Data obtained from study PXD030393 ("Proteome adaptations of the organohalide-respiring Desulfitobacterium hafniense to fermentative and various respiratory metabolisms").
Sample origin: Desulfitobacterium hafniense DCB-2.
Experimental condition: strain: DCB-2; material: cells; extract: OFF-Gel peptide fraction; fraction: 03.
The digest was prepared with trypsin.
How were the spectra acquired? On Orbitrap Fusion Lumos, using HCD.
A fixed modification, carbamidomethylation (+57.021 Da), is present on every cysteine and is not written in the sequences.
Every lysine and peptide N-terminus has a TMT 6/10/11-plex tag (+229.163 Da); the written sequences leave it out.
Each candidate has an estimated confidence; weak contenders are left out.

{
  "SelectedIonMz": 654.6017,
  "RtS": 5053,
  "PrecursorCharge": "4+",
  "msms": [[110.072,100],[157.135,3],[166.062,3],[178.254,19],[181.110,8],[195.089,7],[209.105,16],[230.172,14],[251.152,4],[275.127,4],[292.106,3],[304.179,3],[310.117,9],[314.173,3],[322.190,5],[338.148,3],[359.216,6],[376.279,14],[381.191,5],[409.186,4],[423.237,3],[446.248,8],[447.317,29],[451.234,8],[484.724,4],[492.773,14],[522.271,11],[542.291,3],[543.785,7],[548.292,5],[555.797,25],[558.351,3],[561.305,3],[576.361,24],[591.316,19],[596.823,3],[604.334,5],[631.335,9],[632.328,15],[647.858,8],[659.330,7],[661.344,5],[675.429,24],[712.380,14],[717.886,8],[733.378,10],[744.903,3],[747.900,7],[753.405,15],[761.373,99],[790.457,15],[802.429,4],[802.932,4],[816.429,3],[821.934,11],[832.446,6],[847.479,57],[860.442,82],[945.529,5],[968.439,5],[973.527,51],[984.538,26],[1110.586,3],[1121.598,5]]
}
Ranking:
* ESWEVIHAIEAHHGDVEAK, probability 0.99
Modified residues: only the fixed ones
Chemical formula: C111[13C]8H181N29[15N]2O35
Calculated monoisotopic mass: 2614.3545 Da
Precursor error: +8.8 ppm
Share of listed intensity explained: 90%
Bonds covered: 18 of 18
Ion assignments: 376.279 (y1 +K), 447.317 (y2 +A), 576.361 (y3 +E), 675.429 (y4 +V), 790.457 (y5 +D), 847.479 (y6 +G), 984.538 (y7 +H), 492.773 (y7^2), 1121.598 (y8 +H), 561.305 (y8^2), 596.823 (y9^2 +A), 661.344 (y10^2 +E), 717.886 (y11^2 +I), 753.405 (y12^2 +A), 821.934 (y13^2 +H), 548.292 (y13^3), 359.216 (b1 +E), 446.248 (b2 +S), 632.328 (b3 +W), 761.373 (b4 +E), 860.442 (b5 +V), 973.527 (b6 +I), 1110.586 (b7 +H), 555.797 (b7^2), 591.316 (b8^2 +A), 647.858 (b9^2 +I), 712.380 (b10^2 +E), 747.900 (b11^2 +A), 816.429 (b12^2 +H), 558.351 (y3-H2O), 604.334 (a3), 733.378 (a4), 832.446 (a5), 945.529 (a6), 181.110 (internal HA-CO), 195.089 (internal HG), 209.105 (internal HA), 251.152 (internal IH), 275.127 (internal HH), 310.117 (internal HGD), 314.173 (internal AIE), 322.190 (internal IHA), 338.148 (internal EAH), 409.186 (internal HGDV), 451.234 (internal HAIE), 110.072 (Imm-H), 230.172 (tag ion)